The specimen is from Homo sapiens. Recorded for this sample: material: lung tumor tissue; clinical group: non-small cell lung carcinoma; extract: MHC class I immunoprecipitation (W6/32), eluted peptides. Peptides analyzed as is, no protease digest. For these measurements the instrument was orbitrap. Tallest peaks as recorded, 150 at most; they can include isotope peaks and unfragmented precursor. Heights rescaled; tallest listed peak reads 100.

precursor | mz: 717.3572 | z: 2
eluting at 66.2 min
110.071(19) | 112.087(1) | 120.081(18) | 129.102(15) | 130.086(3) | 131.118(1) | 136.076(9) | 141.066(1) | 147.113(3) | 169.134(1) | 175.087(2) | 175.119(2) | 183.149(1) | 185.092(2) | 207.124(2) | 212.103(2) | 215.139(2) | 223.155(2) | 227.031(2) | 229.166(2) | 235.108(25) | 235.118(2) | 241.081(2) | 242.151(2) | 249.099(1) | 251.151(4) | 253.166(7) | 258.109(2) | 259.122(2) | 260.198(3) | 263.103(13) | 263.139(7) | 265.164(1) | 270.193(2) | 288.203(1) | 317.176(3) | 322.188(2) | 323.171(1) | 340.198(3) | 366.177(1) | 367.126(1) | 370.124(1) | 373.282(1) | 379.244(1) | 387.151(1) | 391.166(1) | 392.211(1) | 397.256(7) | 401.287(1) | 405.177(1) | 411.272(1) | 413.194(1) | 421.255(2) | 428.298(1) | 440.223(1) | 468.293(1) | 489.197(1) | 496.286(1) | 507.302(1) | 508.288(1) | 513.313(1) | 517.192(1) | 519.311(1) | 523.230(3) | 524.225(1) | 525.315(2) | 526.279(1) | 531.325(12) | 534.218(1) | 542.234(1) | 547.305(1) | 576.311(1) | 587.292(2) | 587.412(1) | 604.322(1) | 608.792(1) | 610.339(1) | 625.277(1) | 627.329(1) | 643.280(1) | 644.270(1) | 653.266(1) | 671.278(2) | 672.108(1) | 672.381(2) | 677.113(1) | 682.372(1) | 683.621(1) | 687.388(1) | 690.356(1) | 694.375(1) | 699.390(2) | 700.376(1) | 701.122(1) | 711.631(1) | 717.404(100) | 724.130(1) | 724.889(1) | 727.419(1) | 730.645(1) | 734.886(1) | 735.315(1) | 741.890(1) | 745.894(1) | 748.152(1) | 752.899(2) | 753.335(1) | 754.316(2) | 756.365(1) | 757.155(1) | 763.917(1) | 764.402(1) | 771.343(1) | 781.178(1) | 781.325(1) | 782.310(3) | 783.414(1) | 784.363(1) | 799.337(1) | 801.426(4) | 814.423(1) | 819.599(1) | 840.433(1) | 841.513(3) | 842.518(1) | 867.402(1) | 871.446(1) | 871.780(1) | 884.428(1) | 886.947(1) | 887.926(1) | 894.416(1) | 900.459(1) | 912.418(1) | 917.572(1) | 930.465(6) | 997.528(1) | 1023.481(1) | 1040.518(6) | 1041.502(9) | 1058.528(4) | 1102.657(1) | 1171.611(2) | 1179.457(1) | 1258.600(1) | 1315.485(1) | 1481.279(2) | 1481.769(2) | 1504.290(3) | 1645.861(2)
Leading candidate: DFIQEEFQHLK
Est. probability: 99%
Other possibilities: none
Chemical formula: C66H96N16O20; Calculated mass: 1432.6987 Da; Matched intensity: 37%; Backbone bonds with an ion: 9 of 10; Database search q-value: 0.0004; Organism: Homo sapiens; Precursor neutral mass: 1432.700 Da; Residues whose order the peaks leave open: D1-F2
Matched peaks:
235.108,a2
110.071,H immonium
120.081,F immonium
129.102,y1-H2O
263.103,b2
1041.502,y8-NH3
397.256,y3
1040.518,y8-H2O
930.465,y7
801.426,y6
1058.528,y8
251.151,HL internal
147.113,y1
130.086,y1-NH3
260.198,y2
223.155,HL-CO internal
672.381,y5
525.315,y4
242.151,IQ internal
258.109,QE internal
1171.611,y9
413.194,FQH internal
508.288,y4-NH3
387.151,QEE internal
783.414,y6-H2O
534.218,QEEF internal
526.279,FQHL internal
542.234,EFQH internal
405.177,EFQ internal
392.211,y6-H2O^2+
507.302,y4-H2O
379.244,y3-H2O